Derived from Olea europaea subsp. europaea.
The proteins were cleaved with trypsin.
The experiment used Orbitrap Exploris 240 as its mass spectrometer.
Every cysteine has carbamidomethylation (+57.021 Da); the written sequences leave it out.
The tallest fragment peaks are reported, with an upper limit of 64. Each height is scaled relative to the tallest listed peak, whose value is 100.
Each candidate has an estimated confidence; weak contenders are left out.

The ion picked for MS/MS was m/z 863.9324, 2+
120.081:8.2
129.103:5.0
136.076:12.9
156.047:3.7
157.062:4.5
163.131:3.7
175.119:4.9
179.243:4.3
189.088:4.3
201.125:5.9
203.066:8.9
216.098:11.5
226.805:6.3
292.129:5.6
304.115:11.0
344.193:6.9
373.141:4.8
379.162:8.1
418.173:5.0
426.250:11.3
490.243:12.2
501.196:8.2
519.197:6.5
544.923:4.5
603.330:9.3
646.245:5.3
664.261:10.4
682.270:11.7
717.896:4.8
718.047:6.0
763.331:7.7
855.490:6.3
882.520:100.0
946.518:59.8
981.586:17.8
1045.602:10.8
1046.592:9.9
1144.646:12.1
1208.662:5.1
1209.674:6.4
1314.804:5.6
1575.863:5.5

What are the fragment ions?
175.119  y1 +R
490.243  y4 +PAM(+15.99)
603.330  y5 +L
946.518  y8 +PFV
1208.662  y10 +YV
203.066  b2 +SD
304.115  b3 +T
682.270  b6 +SQY
426.250  y4-CH4SO
882.520  y8-CH4SO
981.586  y9-CH4SO
1144.646  y10-CH4SO
373.141  b4-H2O
501.196  b5-H2O
664.261  b6-H2O
763.331  b7-H2O
189.088  internal TS
216.098  internal SQ
292.129  internal QY
379.162  internal SQY
120.081  F immonium
136.076  Y immonium
1209.674  y10 M+1

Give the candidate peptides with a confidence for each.
1) SDTSQYVPFVLPAM(+15.99)R, confident, 99%

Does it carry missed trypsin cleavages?
Missed sites: 0.